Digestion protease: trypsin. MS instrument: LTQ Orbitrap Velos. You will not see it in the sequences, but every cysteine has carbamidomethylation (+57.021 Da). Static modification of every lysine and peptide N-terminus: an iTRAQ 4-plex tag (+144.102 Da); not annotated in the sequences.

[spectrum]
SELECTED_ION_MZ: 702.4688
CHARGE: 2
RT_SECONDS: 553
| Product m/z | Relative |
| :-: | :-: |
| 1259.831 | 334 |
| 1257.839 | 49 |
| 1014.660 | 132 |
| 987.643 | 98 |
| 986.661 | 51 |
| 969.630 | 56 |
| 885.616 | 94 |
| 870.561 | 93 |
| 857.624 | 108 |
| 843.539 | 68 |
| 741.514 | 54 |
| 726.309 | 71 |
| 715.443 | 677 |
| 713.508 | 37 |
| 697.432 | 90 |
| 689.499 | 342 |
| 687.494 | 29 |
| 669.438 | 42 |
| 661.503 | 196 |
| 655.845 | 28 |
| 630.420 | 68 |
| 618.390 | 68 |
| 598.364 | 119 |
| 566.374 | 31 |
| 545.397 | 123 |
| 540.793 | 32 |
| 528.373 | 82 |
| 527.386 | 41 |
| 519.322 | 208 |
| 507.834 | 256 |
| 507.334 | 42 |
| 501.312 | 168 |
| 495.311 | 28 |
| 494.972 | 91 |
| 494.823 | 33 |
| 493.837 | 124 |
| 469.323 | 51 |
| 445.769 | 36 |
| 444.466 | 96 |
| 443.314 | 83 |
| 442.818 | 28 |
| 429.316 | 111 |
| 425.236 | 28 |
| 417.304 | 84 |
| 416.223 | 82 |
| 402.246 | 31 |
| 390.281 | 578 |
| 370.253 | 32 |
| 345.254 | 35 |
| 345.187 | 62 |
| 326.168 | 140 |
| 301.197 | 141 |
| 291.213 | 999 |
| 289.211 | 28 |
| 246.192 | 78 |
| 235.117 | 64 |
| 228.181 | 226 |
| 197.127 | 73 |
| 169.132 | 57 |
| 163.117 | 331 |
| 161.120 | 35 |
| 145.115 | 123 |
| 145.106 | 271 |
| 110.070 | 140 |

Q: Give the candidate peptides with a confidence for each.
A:
* KKPVEVK	90%

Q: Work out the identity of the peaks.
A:
291.21 y1
390.28 y2
519.32 y3
618.39 y4
715.44 y5
987.64 y6
417.30 b1
689.50 b2
885.62 b4
443.31 b4++
1014.66 b5
507.83 b5++
501.31 y3-H2O
697.43 y5-H2O
969.63 y6-H2O
661.50 a2
857.62 a4
986.66 a5
169.13 PV-CO internal
197.13 PV internal
326.17 PVE internal
370.25 KP internal
425.24 PVEV internal
469.32 KPV internal
598.36 KPVE internal

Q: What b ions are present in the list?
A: b1, b2, b4 and b5.